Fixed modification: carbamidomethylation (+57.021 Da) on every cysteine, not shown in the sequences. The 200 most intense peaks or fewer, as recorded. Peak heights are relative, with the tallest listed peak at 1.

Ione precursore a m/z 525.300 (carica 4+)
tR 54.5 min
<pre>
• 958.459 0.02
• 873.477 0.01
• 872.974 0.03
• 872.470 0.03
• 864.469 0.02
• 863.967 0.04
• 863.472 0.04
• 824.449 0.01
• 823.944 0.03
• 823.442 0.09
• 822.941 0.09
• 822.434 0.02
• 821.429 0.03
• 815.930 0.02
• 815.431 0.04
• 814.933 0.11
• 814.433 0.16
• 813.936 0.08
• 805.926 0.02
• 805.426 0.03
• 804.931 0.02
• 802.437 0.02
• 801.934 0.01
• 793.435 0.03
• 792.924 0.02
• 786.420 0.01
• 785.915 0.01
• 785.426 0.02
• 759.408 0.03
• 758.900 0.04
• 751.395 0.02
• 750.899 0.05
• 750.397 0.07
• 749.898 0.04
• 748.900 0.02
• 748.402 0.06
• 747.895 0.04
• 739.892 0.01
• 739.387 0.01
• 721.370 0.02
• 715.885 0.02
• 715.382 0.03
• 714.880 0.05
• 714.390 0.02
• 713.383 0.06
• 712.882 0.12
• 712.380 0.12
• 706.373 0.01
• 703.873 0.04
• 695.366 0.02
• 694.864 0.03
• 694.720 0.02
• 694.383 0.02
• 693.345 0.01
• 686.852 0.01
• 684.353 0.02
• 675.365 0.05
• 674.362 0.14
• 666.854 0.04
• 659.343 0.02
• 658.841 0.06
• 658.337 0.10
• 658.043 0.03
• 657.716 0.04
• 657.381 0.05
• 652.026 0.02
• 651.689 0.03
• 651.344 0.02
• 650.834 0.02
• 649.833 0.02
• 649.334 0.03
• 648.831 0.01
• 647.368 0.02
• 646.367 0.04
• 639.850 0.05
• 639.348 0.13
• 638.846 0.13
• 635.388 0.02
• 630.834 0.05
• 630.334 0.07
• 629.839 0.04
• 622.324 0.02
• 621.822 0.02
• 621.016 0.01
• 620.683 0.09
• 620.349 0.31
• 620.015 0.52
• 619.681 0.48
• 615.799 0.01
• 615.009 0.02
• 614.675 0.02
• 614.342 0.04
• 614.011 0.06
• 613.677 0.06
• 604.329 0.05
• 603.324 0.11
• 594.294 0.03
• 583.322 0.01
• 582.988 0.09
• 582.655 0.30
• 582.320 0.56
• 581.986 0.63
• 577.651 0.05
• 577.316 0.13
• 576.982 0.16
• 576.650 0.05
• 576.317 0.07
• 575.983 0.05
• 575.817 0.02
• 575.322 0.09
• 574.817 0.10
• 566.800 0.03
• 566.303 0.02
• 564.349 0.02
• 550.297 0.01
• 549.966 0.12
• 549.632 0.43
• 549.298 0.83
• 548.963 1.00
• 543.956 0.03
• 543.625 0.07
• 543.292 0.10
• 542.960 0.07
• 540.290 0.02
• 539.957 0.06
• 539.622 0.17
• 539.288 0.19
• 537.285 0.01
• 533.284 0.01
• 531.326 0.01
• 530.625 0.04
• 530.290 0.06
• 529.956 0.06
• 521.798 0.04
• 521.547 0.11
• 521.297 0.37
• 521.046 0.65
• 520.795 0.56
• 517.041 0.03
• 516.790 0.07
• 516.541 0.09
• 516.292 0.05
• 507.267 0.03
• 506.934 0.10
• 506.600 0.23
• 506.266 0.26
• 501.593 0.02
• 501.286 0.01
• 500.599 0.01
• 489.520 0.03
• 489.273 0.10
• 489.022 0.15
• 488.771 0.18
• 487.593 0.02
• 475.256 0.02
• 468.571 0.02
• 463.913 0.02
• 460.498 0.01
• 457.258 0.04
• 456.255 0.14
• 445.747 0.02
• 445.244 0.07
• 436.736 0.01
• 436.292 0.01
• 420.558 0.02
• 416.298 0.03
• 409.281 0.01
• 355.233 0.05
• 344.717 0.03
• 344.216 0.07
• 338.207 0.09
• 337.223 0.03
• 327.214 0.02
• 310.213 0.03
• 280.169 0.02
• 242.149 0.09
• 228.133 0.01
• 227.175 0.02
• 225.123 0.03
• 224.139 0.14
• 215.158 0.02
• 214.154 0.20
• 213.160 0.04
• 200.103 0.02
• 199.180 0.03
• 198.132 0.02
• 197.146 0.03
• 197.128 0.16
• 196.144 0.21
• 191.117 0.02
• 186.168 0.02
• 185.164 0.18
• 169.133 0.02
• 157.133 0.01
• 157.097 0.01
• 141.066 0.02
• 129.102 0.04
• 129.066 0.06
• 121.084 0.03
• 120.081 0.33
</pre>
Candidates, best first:
- QLLVGAAIGTRESDRDRLK: 99%
Modifications: none; Theoretical neutral mass: 2097.1654 Da; Backbone bonds with an ion: 10 of 18; Source protein: Inosine-5'-monophosphate dehydrogenase (LOC113508532, A0A7E5X472); Observed mass: 2097.171 Da
What each peak is: 129.066 is internal GA; 129.102 is y1-H2O; 157.097 is internal VG; 185.164 is internal LV-CO; 186.168 is internal LV-CO isotope; 199.180 is internal LL-CO; 200.103 is internal GAA; 213.160 is internal LV; 214.154 is a2; 215.158 is a2 isotope; 224.139 is b2-H2O; 225.123 is b2-NH3; 227.175 is internal LL; 228.133 is internal VGA; 242.149 is b2; 337.223 is b3-H2O; 338.207 is b3-NH3; 344.216 is y5++; 344.717 is y5++ isotope; 355.233 is b3; 416.298 is y3; 436.292 is b4-H2O; 436.736 is y7-NH3++; 445.244 is y7++; 445.747 is y7++ isotope; 520.795 is precursor-H2O++++; 521.046 is precursor-NH3++++; 521.297 is precursor-NH3++++ isotope; 521.547 is precursor-NH3++++ 2nd isotope; 521.798 is precursor-NH3++++ 3rd isotope; 529.956 is y14+++; 530.290 is y14+++ isotope; 530.625 is y14+++ 2nd isotope; 531.326 is y4; 548.963 is y15+++; 549.298 is y15+++ isotope; 549.632 is y15+++ 2nd isotope; 549.966 is y15+++ 3rd isotope; 564.349 is b6-H2O; 581.986 is y16+++; 582.320 is y16+++ isotope; 582.655 is y16+++ 2nd isotope; 582.988 is y16+++ 3rd isotope; 619.681 is y17+++; 620.015 is y17+++ isotope; 620.349 is y17+++ 2nd isotope; 620.683 is y17+++ 3rd isotope; 635.388 is b7-H2O; 657.381 is y18+++; 657.716 is y18+++ isotope; 658.337 is y11-NH3++; 658.841 is y11-NH3++ isotope; 659.343 is y11-NH3++ 2nd isotope; 666.854 is y11++; 706.373 is b14++; 714.880 is y12-NH3++; 715.382 is y12-NH3++ isotope; 715.885 is y12-NH3++ 2nd isotope; 750.397 is y13-NH3++; 750.899 is y13-NH3++ isotope; 751.395 is y13-NH3++ 2nd isotope; 785.426 is y6-NH3; 785.915 is y14-NH3++; 786.420 is y14-NH3++ isotope; 813.936 is y15-H2O++; 814.433 is y15-NH3++; 814.933 is y15-NH3++ isotope; 815.431 is y15-NH3++ 2nd isotope; 815.930 is y15-NH3++ 3rd isotope; 822.941 is y15++; 823.442 is y15++ isotope; 823.944 is y15++ 2nd isotope; 824.449 is y15++ 3rd isotope; 863.472 is y16-H2O++; 863.967 is y16-H2O++ isotope; 864.469 is y16-H2O++ 2nd isotope; 872.470 is y16++; 872.974 is y16++ isotope; 873.477 is y16++ 2nd isotope

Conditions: The specimen is from Trichoplusia ni. Recorded for this sample: strain: High Five cells; material: purified recombinant human UBR4/KCMF1/CALM1 complex with copurified insect proteins; extract: HisTrap affinity and size-exclusion purification. Protease used: trypsin. These are HCD spectra acquired on Orbitrap Exploris 480.